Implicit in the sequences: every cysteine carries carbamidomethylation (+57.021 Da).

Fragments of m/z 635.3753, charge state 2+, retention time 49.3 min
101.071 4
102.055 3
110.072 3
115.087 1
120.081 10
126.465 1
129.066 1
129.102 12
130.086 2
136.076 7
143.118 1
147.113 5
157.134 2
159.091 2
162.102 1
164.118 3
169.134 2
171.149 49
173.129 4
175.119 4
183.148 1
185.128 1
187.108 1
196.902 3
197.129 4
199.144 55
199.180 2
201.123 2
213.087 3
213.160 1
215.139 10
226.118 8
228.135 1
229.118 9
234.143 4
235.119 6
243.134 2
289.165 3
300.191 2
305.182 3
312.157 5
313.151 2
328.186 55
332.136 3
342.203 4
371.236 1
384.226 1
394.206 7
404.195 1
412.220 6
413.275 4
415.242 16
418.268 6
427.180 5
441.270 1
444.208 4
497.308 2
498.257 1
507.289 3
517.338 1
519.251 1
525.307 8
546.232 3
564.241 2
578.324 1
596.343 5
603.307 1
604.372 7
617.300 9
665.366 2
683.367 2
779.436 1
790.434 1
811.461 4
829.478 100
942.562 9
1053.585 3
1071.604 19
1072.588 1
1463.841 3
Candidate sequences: {"VVEIPQSVIASK": "99%"}
Modified residues: none | Calculated mass: 1268.7340 Da | Error: +1.6 ppm | Explained intensity: 77% | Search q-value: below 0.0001 | Taxon: Sordaria macrospora | Measured neutral mass: 1268.736 Da | Stretches of unproven order: P5-Q6
Peak labels: 101.071 is imm Q; 102.055 is imm E; 129.102 is y1-H2O; 130.086 is y1-NH3; 147.113 is y1; 157.134 is internal-IA-CO; 171.149 is a2; 185.128 is internal-IA; 187.108 is internal-SV; 199.144 is b2; 201.123 is internal-VE-CO; 213.160 is internal-VI; 215.139 is internal-EI-CO; 226.118 is internal-PQ; 229.118 is internal-VE; 234.143 is y2; 243.134 is internal-EI; 300.191 is a3; 305.182 is y3; 313.151 is internal-PQS; 328.186 is b3; 342.203 is internal-VEI; 412.220 is internal-PQSV; 413.275 is a4; 415.242 is y8++; 418.268 is y4; 441.270 is b4; 517.338 is y5; 525.307 is internal-PQSVI; 596.343 is internal-PQSVIA; 604.372 is y6; 811.461 is y8-H2O; 829.478 is y8; 942.562 is y9; 1053.585 is y10-H2O; 1071.604 is y10

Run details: The sample was taken from Sordaria macrospora. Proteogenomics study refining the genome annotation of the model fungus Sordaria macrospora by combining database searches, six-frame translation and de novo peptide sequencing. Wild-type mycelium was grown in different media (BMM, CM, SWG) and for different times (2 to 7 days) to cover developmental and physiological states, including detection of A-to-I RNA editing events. Sample conditions: strain: R19027 (wild type); genotype: wild type; genome: PRJNA391581; material: mycelium; time: 7 days; medium: BMM liquid medium; method: trypsin digestion, pH 8. The peptides result from digestion with trypsin.